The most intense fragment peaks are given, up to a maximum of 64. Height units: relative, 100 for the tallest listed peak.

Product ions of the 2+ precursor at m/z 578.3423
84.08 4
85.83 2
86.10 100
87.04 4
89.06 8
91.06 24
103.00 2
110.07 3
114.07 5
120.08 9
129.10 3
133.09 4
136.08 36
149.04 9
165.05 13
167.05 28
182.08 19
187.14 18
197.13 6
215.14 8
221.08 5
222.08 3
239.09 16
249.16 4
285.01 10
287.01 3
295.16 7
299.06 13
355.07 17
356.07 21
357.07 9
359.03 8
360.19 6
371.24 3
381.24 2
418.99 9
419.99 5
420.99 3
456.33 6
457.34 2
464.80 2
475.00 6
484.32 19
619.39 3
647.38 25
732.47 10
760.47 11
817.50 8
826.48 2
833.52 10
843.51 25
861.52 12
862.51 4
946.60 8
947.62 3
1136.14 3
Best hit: RTLIYITLY
How sure: high, 99%
PTMs: none | Chemical formula: C56H90N12O14 | Mass error: +0.1 ppm | Matched intensity: 50% | From protein: Actin-related protein 2/3 complex subunit 3 (ARPC3, O15145) | Residues: 66-74 | Residues the ladder does not order: R1-L3
Peak identities: {"182.08": "y1", "295.16": "y2", "371.24": "b3", "484.32": "b4", "647.38": "b5", "760.47": "b6", "861.52": "b7", "843.51": "b7-H2O", "456.33": "a4", "619.39": "a5", "732.47": "a6", "187.14": "TL-CO internal", "197.13": "TL-H2O internal", "215.14": "TL internal", "86.10": "L/I immonium", "136.08": "Y immonium"}

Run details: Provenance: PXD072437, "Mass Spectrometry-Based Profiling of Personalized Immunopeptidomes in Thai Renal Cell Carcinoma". The sample under study is from Homo sapiens. The peptides under study were measured in the absence of a protease digestion step. The mass spectrometer used for acquisition was Q Exactive HF.